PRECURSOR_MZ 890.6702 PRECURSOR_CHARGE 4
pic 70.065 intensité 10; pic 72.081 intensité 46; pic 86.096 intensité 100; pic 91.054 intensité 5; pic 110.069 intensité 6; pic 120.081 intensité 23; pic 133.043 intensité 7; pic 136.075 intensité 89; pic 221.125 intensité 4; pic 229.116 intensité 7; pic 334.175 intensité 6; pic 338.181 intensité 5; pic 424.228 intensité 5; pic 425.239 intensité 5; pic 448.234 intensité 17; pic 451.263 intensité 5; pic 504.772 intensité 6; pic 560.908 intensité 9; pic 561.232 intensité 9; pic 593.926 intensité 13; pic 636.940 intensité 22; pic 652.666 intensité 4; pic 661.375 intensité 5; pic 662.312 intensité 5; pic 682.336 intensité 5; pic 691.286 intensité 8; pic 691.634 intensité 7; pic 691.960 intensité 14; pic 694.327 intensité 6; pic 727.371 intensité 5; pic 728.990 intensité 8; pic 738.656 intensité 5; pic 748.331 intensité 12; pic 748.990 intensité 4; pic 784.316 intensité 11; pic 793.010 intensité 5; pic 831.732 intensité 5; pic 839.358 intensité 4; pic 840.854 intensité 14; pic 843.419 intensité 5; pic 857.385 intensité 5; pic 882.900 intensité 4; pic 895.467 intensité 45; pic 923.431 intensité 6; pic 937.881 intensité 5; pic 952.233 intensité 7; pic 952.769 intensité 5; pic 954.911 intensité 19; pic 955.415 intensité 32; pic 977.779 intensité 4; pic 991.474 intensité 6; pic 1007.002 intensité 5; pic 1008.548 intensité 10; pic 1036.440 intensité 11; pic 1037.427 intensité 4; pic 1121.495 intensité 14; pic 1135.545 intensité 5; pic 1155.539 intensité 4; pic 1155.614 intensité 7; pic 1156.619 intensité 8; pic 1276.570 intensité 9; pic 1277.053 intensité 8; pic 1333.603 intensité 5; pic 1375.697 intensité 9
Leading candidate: HGEGGHYHYDTTPDIVEYLGYFLPAEFLYR (prob. 0.90)
PTMs: none
Calculated monoisotopic mass: 3558.6521 Da
Mass error: -0.1 ppm
Intensity explained: 75%
Cleavages seen: 13 of 29
Source protein: Ester hydrolase C11orf54 (C11orf54, Q9H0W9)
Location: 273-302
Protein's organism: Homo sapiens
Order not shown by the fragments: H1-D14, P24-A25, E26-F27, Y29-R30
Assignments:
m/z 70.065: immonium P
m/z 72.081: immonium V
m/z 86.096: immonium L/I
m/z 110.069: immonium H
m/z 120.081: immonium F
m/z 136.075: immonium Y
m/z 229.116: internal-DI
m/z 334.175: internal-YLG
m/z 338.181: y2
m/z 425.239: internal-PDIV
m/z 448.234: y7^2
m/z 451.263: y3
m/z 504.772: y8^2
m/z 560.908: b15^3
m/z 593.926: b16^3
m/z 636.940: b17^3
m/z 691.286: b18^3
m/z 727.371: y5
m/z 728.990: b19^3
m/z 784.316: b14^2
m/z 840.854: b15^2
m/z 895.467: y7
m/z 954.911: b17^2
m/z 955.415: b17^2 M+1
m/z 1008.548: y8
m/z 1036.440: b18^2
m/z 1121.495: b20^2
m/z 1155.614: y9
m/z 1156.619: y9 M+1
m/z 1276.570: b22^2
m/z 1375.697: y11

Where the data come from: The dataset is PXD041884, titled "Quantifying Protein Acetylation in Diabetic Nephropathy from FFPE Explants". Sample origin: Homo sapiens. Sample details: material: kidney explant tissue (formalin-fixed paraffin-embedded); clinical group: non-diabetic control. Cleaved with trypsin. The mass spectrometer used was 6550 iFunnel Q-TOF LC/MS, with CID as the fragmentation method.